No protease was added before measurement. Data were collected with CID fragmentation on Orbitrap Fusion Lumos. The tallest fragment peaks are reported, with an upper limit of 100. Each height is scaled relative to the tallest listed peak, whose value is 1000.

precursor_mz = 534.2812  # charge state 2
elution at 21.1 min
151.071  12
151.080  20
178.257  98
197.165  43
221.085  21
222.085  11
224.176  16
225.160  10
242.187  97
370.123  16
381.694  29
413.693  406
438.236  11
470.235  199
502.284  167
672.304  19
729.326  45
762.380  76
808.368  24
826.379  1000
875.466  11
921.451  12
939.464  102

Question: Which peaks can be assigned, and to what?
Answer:
mz,ion
672.304,y6
729.326,y7
826.379,y8
413.693,y8 2+
939.464,y9
470.235,y9 2+
242.187,b2
921.451,b9
762.380,y8-CH4SO
808.368,y8-H2O
381.694,y8-CH4SO 2+
875.466,y9-CH4SO
438.236,y9-CH4SO 2+
224.176,b2-H2O
225.160,b2-NH3
502.284,parent-CH4SO 2+

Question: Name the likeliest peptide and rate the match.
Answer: KLPGGSYM[+15.9949]AK [0.95]; or KLPSYGM[+15.9949]QK [0.05]